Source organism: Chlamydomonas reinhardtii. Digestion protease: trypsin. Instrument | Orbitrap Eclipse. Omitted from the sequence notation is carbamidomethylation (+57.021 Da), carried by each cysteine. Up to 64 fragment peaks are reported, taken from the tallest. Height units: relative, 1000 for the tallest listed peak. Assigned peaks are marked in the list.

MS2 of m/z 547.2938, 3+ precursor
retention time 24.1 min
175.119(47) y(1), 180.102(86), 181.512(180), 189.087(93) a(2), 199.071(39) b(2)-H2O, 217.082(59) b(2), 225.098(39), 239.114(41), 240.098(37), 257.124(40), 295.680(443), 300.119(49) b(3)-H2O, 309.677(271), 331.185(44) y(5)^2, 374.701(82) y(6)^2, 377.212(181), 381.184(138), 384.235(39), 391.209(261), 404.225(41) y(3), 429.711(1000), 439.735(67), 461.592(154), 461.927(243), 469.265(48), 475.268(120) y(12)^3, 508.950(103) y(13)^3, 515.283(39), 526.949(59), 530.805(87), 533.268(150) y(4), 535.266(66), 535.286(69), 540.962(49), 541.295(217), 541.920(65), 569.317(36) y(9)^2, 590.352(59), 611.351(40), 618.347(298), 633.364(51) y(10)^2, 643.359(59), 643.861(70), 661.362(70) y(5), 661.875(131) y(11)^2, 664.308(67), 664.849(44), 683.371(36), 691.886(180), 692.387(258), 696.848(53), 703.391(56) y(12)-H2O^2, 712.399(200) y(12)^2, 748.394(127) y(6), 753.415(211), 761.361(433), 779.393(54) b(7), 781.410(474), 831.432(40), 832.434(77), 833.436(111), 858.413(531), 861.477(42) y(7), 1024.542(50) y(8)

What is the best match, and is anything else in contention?
DTTGKLYLSKEQTR
Conf.: firm, 99%
Probable co-eluting peptide: LRNPHYPPEVCTR (3+, m/z 546.94): 384.24 [b(3)]; 535.27 [y(4)]; 618.35 [b(5)]; 664.31 [y(5)]; 761.36 [y(6)]; 781.41 [b(6)]; 858.41 [y(7)]